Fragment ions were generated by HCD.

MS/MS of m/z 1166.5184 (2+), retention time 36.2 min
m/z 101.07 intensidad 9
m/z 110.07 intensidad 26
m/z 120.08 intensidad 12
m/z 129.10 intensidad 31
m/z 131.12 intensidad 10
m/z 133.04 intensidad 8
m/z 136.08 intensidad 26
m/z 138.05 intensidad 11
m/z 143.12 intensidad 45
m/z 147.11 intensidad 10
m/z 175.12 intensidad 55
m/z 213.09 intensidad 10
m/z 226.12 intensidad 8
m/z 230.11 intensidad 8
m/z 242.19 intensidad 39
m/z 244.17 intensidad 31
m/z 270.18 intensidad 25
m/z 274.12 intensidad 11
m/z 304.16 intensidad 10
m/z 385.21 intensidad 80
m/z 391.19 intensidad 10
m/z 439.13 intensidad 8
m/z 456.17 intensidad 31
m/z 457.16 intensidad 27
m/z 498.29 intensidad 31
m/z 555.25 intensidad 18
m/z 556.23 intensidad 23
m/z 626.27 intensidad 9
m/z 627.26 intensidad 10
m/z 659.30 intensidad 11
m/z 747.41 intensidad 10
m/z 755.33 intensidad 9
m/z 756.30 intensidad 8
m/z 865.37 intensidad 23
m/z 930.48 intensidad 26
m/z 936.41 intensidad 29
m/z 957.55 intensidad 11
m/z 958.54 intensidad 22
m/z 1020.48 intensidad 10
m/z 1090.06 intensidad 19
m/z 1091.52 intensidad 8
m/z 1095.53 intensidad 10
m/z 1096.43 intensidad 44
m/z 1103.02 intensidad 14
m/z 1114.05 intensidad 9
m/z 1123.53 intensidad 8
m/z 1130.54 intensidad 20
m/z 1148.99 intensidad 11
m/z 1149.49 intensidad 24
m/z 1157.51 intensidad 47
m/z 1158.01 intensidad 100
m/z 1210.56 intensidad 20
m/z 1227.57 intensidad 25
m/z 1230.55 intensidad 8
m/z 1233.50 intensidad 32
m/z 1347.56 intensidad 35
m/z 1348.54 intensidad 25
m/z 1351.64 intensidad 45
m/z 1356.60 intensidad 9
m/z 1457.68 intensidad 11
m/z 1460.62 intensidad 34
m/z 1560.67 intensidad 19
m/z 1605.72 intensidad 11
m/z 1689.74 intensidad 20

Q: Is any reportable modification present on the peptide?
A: Yes; carbamidomethylation on C12.

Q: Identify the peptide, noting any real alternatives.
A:
1) QTEDVAEVLNHC(+57.02)ASSNWSER: 0.99

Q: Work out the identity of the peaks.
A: 101.07 a1 | 110.07 Imm-H | 133.04 Imm-C(cam) | 175.12 y1 | 213.09 b2-NH3 | 230.11 b2 | 304.16 y2 | 391.19 y3 | 456.17 b4-H2O | 457.16 b4-NH3 | 555.25 b5-H2O | 556.23 b5-NH3 | 626.27 b6-H2O | 627.26 b6-NH3 | 755.33 b7-H2O | 756.30 b7-NH3 | 865.37 y7 | 936.41 y8 | 1096.43 y9 | 1157.51 p-H2O++ | 1158.01 p-NH3++ | 1233.50 y10 | 1347.56 y11 | 1460.62 y12